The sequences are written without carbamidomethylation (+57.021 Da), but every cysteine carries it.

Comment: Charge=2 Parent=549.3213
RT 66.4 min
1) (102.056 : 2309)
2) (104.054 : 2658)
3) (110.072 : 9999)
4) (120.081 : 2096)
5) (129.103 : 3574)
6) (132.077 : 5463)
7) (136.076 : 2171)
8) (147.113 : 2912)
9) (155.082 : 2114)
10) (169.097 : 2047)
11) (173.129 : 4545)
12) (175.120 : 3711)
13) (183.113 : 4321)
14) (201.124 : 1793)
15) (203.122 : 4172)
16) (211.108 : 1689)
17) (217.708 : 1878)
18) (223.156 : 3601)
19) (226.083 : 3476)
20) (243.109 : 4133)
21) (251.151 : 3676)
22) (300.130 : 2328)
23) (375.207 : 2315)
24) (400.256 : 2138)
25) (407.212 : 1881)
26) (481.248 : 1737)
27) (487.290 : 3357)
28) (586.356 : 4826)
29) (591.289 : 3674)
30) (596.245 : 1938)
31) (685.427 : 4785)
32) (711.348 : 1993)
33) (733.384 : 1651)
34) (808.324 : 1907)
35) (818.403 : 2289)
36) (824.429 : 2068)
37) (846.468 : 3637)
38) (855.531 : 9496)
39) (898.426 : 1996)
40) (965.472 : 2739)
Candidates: {"NQGLVVSGPVK": 0.99}
PTMs: none
Calculated mass: 1096.6241 Da
Precursor error: +3.6 ppm
Share of listed intensity explained: 32%
Bonds covered: 7 of 10
Protein's organism: Homo sapiens
Neutral mass: 1096.628 Da
Order taken from the database: N1-Q2, G8-V10
Peaks accounted for: 855.531 [y(9)]; 586.356 [y(6)]; 685.427 [y(7)]; 243.109 [b(2)]; 129.103 [y(1)-H2O]; 226.083 [b(2)-NH3]; 487.290 [y(5)]; 147.113 [y(1)]; 300.130 [b(3)]; 400.256 [y(4)]

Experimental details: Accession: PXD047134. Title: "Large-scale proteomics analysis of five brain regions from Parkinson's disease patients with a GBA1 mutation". The analysed material came from Homo sapiens. Conditions of this sample: material: brain tissue; clinical group: idiopathic Parkinson's disease. Peptides were generated by digestion with trypsin. Acquired on Q Exactive HF with HCD.